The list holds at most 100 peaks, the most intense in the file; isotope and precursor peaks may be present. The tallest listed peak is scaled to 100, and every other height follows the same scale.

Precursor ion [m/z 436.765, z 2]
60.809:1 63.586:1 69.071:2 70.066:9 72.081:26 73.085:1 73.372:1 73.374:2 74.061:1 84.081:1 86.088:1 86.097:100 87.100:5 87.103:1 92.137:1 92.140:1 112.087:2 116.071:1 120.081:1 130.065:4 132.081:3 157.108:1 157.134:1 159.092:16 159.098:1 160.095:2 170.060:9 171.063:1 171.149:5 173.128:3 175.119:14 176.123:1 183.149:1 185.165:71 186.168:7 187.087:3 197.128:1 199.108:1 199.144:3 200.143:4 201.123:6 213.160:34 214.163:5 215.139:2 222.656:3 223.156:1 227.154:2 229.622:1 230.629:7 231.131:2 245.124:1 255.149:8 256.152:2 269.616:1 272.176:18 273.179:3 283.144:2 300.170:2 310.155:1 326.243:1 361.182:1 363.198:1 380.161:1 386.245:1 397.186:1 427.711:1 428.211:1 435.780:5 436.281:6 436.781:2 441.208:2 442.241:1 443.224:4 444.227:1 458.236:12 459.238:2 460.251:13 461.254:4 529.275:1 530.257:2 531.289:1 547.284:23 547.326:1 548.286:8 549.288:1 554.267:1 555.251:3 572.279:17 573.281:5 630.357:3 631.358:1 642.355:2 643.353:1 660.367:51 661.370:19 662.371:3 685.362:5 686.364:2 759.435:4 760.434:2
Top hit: IVISPTSR 99%
Modified residues: none; Intensity explained: 70%; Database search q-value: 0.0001; Organism: Methanothermobacter thermautotrophicus; Order not shown by the fragments: T6-S7
Interpreted peaks:
imm P 70.066
imm V 72.081
imm V iso1 73.085
imm T 74.061
imm L/I 86.097
imm L/I iso1 87.100
imm R-NH3 112.087
y1-H2O 157.108
IS-CO internal 173.128
y1 175.119
y1 iso1 176.123
a2 185.165
a2 iso1 186.168
PT internal 199.108
IS internal 201.123
b2 213.160
b2 iso1 214.163
y4²⁺ 230.629
y4²⁺ iso1 231.131
y2-NH3 245.124
b3 326.243
y3 363.198
y4-H2O 442.241
y4-NH3 443.224
y4-NH3 iso1 444.227
y4 460.251
y4 iso1 461.254
y5-H2O 529.275
y5-NH3 530.257
y5 547.284
y5 iso1 548.286
y5 iso2 549.288
y6-H2O 642.355
y6-H2O iso1 643.353
y6 660.367
y6 iso1 661.370
y6 iso2 662.371
y7 759.435
y7 iso1 760.434

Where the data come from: Conditions of this sample: organism: SEM1b microbial consortium (Ruminiclostridium thermocellum, Coprothermobacter proteolyticus, Methanothermobacter thermautotrophicus and others); material: cells from culture; medium: spruce cellulose medium; time: 23 h. The protein sample was treated with trypsin for digestion. Spectra were acquired by HCD fragmentation; the instrument was Q Exactive.